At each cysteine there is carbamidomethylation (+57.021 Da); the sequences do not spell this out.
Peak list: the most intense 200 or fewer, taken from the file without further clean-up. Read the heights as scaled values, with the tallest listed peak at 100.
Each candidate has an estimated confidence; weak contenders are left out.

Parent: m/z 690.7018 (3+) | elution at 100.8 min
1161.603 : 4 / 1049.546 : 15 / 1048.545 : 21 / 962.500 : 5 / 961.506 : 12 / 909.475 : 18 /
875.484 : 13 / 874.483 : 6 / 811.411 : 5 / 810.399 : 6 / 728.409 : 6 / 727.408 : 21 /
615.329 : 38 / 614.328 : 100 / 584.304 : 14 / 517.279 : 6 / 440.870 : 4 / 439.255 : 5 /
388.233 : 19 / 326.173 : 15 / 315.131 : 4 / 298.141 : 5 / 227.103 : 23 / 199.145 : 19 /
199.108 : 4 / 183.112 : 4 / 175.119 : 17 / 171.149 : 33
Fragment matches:
| m/z | ion |
|---|---|
| 171.15 | a2+ |
| 175.12 | y1+ |
| 199.11 | int(PE-CO) |
| 199.15 | b2+ |
| 227.10 | int(PE) |
| 298.14 | int(APE) |
| 315.13 | int(EAN) |
| 326.17 | int(PEV) |
| 388.23 | y4+ |
| 439.26 | int(PEVL) |
| 517.28 | y5+ |
| 584.30 | b6+ |
| 614.33 | y6+ |
| 615.33 | y6+ isotope |
| 727.41 | y7+ |
| 728.41 | y7+ isotope |
| 810.40 | b8+ |
| 874.48 | y8+ |
| 909.48 | b9+ |
| 961.51 | y9+ |
| 1048.55 | y10+ |
| 1049.55 | y10+ isotope |
ID: VVEANAPEVLSSFLPEAAAR (secure, 99%)
Formula: C92H148N24O30
Calculated mass: 2069.0793 Da
Error: +2.1 ppm
Intensity explained: 92%
Bonds covered: 12 of 19
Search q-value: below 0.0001
From protein: tRNA (guanine-N(7)-)-methyltransferase (trmB, A0AAJ5V6S3)
Residues: 118-137

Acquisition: Sample origin: Microbacterium sp. Sample details: strain: HG3. enzyme=trypsin. The peptides were measured on Q Exactive HF.